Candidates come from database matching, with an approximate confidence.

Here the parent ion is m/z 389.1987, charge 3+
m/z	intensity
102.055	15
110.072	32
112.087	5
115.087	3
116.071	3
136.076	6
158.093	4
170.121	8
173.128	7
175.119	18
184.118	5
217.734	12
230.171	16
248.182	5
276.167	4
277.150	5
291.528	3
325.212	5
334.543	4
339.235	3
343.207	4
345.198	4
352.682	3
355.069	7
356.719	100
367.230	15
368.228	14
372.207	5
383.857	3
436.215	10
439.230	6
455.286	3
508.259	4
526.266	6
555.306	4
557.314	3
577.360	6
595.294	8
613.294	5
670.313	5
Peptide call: (+229.16)-HEGSSYTR
Confidence: 99%
Formula: C46[13C]4H77N14[15N]O17
Calculated mass: 1164.5726 Da
Share of listed intensity explained: 40%
Cleavages seen: 7 of 7
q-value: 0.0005
Source protein: Collagen alpha-1(XVIII) chain (Col18a1, A0A8I6GLR1)
Organism: Rattus norvegicus
Precursor neutral mass: 1164.574 Da
Specificity: one end was not made by the enzyme
Order taken from the database: none
Fragment matches:
immonium E: 102.06
immonium H: 110.07
immonium R-NH3: 112.09
immonium Y: 136.08
y1-NH3: 158.09
y1: 175.12
b1++: 184.12
intact tag: 230.17
y2: 276.17
b3++: 277.15
a1: 339.24
b1: 367.23
y3: 439.23
y4: 526.27
y5: 613.29
y6: 670.31

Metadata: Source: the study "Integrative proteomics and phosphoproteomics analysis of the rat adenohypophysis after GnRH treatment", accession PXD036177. In terms of species, the sample is from Rattus norvegicus. Sample conditions: material: adenohypophysis; multiplexed conditions: negative control and GnRH (gonadorelin) treated. The digest was prepared with trypsin. Spectra were acquired by HCD fragmentation; the instrument was Q Exactive HF.